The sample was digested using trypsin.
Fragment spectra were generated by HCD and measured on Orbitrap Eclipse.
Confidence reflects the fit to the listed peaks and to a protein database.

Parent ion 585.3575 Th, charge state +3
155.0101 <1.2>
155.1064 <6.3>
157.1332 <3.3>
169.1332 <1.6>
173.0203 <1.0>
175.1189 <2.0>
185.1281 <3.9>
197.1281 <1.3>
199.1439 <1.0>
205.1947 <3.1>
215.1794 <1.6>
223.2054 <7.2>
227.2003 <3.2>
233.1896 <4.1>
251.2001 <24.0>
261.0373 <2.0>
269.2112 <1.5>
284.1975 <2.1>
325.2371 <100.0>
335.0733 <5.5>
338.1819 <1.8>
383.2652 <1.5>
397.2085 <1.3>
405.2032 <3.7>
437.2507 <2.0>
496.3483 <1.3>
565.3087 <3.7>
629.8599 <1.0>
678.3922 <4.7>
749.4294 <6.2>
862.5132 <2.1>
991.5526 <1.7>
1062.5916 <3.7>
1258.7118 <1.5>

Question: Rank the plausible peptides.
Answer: ALVVLPVAELALQVYR, probability 0.99

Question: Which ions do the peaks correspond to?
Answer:
  175.1189 y1+
  338.1819 y2+
  437.2507 y3+
  565.3087 y4+
  678.3922 y5+
  749.4294 y6+
  862.5132 y7+
  991.5526 y8+
  1062.5916 y9+
  1258.7118 y11+
  629.8599 y11++
  185.1281 b2+
  284.1975 b3+
  383.2652 b4+
  496.3483 b5+
  157.1332 a2+
  397.2085 int(PVAE)